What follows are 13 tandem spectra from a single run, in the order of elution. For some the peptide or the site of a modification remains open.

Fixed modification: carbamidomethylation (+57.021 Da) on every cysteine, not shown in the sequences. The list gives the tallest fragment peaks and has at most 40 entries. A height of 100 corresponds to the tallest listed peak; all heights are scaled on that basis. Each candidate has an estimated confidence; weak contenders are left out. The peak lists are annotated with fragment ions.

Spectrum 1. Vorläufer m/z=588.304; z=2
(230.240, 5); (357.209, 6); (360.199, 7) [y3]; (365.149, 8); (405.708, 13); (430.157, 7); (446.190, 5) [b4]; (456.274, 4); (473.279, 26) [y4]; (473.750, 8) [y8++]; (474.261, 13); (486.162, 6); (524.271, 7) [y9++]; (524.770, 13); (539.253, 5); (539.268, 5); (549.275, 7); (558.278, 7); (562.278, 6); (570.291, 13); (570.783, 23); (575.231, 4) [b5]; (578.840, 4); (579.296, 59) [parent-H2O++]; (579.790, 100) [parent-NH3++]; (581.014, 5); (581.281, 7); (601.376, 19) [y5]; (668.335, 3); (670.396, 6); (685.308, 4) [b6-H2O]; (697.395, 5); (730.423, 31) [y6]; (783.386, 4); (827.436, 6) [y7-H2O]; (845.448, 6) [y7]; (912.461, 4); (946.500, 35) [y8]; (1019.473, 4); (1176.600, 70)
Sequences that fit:
  QTTDEKLNAR 99%

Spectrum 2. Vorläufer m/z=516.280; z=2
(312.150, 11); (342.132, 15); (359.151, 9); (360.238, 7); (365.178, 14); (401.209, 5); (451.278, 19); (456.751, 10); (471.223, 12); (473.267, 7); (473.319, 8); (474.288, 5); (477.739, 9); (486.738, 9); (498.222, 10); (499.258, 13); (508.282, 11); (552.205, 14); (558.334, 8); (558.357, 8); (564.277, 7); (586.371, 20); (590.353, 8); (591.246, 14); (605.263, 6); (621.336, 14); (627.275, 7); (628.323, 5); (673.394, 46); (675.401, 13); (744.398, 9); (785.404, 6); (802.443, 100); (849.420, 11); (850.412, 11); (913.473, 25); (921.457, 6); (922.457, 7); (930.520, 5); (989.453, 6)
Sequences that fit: unknown

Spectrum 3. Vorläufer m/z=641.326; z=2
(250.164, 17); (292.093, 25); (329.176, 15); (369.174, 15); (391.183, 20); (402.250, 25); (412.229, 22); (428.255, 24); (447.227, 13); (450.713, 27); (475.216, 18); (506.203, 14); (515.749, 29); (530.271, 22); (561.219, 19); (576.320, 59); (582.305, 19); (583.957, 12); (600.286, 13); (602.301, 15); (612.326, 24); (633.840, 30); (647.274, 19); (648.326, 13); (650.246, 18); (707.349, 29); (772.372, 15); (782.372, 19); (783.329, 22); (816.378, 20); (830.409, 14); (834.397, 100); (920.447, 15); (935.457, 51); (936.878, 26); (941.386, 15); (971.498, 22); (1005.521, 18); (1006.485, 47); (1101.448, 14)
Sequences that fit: unidentified

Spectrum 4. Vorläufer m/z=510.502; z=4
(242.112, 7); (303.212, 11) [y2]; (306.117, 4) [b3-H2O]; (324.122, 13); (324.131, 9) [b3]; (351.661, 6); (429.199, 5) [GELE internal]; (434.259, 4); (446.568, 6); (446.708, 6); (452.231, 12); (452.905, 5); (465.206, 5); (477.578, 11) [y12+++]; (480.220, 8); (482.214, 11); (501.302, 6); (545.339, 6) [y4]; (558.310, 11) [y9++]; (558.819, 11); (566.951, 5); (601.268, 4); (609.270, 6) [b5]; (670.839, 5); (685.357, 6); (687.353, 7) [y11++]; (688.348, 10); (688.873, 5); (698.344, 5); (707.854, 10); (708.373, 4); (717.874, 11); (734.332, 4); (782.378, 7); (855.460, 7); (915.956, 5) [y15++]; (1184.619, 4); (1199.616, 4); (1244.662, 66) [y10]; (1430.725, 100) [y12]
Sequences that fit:
  HADWVGEEDRIGELEKR 99%

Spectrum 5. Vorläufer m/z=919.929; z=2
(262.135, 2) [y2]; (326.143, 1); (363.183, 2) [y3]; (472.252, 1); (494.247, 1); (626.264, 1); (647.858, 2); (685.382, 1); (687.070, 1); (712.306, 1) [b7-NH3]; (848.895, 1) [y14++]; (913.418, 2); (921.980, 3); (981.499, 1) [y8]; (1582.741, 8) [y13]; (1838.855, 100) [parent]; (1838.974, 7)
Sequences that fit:
  AANPNNFEKDFVETDK 90%

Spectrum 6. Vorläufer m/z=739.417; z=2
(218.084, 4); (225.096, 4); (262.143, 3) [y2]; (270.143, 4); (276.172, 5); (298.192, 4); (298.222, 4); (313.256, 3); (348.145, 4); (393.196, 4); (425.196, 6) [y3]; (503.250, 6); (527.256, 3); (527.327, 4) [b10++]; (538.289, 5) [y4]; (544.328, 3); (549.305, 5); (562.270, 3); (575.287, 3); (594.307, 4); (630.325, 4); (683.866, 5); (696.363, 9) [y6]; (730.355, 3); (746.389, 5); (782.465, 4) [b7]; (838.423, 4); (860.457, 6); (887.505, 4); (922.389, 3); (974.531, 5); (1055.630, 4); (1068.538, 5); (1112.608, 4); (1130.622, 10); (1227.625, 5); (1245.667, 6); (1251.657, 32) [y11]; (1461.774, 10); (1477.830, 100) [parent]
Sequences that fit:
  LIALDKQASIYDK 90%

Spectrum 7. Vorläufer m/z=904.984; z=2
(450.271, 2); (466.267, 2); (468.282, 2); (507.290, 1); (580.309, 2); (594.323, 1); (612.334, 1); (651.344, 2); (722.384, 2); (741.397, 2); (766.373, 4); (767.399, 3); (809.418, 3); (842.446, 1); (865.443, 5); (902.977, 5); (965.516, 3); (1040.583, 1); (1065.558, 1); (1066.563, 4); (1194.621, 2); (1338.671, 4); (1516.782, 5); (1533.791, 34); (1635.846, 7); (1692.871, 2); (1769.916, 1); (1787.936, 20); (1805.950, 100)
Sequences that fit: no reliable match

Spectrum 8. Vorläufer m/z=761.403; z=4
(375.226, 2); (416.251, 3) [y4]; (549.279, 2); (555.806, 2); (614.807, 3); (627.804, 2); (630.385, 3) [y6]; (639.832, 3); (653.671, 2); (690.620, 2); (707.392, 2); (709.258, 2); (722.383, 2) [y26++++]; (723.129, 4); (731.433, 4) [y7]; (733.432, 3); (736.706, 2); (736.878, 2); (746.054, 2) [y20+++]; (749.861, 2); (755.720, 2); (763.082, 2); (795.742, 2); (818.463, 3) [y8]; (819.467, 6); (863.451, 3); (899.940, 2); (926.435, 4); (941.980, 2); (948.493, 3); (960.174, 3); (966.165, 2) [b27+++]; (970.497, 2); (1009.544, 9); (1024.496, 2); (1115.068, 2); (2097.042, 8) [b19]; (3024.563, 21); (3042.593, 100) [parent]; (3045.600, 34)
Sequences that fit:
  VGEGIHLTLNENSVRFDTNKSTLTPTAK 90%

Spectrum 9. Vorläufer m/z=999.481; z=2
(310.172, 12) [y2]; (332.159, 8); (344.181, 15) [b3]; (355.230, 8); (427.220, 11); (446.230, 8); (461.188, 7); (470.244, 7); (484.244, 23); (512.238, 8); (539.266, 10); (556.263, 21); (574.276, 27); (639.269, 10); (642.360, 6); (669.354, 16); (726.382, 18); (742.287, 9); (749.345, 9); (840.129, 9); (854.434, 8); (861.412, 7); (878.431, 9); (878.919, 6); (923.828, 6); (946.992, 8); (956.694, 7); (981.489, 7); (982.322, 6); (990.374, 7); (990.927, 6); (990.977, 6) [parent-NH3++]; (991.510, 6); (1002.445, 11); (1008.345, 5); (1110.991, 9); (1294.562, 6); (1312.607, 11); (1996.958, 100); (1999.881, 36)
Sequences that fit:
  TIEFQM(ox)RGDRFSFGYK 35%

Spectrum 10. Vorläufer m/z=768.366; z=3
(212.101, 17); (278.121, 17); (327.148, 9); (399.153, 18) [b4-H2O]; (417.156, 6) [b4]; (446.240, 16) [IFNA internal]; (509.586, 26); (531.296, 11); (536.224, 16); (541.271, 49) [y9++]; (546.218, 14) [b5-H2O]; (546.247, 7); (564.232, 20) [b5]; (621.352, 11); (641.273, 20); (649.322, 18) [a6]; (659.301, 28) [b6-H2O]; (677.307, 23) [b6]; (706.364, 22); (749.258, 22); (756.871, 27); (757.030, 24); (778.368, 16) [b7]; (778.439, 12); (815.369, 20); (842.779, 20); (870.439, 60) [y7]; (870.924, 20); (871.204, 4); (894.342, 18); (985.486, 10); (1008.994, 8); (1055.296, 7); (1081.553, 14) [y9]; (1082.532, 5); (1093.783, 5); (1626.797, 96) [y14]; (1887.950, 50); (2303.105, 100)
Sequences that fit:
  EASEFITDNSKPNYSIFNAR 90%

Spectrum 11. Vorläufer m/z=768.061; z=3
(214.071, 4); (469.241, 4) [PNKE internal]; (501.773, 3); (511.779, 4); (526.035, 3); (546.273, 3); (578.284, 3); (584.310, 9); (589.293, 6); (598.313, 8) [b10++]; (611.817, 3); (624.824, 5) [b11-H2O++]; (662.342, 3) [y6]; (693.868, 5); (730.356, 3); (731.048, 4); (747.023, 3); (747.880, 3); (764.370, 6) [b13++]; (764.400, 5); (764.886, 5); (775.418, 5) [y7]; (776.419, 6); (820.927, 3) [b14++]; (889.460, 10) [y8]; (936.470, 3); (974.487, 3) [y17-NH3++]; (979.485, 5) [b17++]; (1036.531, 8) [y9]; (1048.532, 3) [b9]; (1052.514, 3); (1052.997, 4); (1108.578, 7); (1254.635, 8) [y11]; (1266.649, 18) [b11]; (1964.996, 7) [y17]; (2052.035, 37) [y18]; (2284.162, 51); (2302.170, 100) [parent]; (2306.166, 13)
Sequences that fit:
  IHSPNKEELFAFNLDSDVVK 90%

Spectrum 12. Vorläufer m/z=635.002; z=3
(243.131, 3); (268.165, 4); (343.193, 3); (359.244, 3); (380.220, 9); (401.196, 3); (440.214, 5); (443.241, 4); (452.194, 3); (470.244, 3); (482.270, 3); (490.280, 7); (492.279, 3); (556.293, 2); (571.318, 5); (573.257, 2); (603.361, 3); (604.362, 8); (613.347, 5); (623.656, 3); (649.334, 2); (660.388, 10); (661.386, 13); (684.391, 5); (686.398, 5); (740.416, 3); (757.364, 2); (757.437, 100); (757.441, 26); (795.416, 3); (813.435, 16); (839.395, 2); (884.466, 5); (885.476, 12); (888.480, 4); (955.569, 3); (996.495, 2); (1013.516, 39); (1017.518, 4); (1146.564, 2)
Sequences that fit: no reliable match
Part of the spectrum fits: KEIELAEAEMPGLMALR (3+), giving 490.280: y4, 603.361: y5, 660.388: y6, 684.391: b6, 757.441: y7, 813.435: b7, 884.466: b8, 888.480: y8, 1013.516: b9, 1017.518: y9

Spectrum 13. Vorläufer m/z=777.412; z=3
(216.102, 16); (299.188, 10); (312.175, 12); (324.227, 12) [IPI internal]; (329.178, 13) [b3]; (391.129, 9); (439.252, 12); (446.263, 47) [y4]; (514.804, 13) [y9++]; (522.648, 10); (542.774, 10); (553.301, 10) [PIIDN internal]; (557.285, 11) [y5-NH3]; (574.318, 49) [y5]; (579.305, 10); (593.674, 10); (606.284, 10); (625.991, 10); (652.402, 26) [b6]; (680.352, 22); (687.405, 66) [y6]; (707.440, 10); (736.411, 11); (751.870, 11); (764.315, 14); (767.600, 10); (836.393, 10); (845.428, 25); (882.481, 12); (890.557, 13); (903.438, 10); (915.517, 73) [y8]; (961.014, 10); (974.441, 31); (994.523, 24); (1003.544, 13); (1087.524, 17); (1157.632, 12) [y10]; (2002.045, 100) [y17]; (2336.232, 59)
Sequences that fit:
  NTIPIIDNYEELDLLQGEIK 90%

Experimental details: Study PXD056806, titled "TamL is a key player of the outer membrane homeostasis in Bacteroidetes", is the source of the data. The analysed material came from Flavobacterium johnsoniae. The study asks what the TamA-like lipoprotein TamL does in the Bacteroidota Flavobacterium johnsoniae, using an IPTG-controlled TamL depletion strain. Cells were grown with IPTG (TamL expressed) or without it (TamL depleted), and outer membrane fractions and outer membrane vesicles were compared by label-free proteomics, with lipidomics and pull-downs as further analyses. Conditions of this sample: medium: CYE medium. The digestion used trypsin. Data acquired on timsTOF Pro.